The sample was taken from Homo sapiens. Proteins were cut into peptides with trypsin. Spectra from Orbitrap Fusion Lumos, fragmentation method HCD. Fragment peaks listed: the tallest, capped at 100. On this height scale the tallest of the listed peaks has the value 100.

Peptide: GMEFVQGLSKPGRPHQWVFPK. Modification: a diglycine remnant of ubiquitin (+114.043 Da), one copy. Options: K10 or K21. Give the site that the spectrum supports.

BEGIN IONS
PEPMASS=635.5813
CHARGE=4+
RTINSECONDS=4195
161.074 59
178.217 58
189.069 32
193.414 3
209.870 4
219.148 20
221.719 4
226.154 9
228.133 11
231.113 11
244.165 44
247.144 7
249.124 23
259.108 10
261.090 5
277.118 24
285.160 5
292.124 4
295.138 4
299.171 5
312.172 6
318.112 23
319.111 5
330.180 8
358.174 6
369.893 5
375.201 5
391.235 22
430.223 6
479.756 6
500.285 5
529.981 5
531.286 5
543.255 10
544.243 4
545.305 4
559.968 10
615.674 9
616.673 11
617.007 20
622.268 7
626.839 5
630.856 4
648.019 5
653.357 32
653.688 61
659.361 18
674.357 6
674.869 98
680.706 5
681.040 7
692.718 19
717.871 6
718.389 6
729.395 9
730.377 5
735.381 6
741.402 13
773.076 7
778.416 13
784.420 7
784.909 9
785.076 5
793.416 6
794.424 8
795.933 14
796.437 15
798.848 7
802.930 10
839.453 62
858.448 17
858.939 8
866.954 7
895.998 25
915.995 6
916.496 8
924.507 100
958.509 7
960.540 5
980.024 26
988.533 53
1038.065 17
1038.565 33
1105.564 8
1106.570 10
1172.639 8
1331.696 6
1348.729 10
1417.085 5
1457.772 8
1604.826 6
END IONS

Supporting ion data: y2 at 244.165, y11 2+ at 674.869 and y8 at 1038.565. Fit: K10, not K21. The peptide is GMEFVQGLSK(gg)PGRPHQWVFPK, with the modification on K10.

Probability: 0.99
Annotated peaks:
mz,ion
161.074,a2
189.069,b2
219.148,internal FV-CO
226.154,y2-H2O
228.133,internal VQ
244.165,y2
247.144,internal FV
249.124,internal EF-CO
259.108,internal EF-H2O
261.090,internal ME
277.118,internal EF
299.171,internal QGL
318.112,b3
330.180,y5-NH3 2+
375.201,internal FVQ
391.235,y3
500.285,internal GLSK(gg)
559.968,y13 3+
616.673,y15 3+
617.007,y15 3+ iso1
659.361,y16 3+
674.869,y11 2+
741.402,y18 3+
784.420,y19 3+
795.933,y12 2+
796.437,y12 2+ iso1
839.453,y13 2+
895.998,y14 2+
915.995,y15-NH3 2+
916.496,y15-NH3 2+ iso1
924.507,y15 2+
980.024,y16-NH3 2+
988.533,y16 2+
1038.065,y17 2+
1038.565,y8
1331.696,y11-NH3
1348.729,y11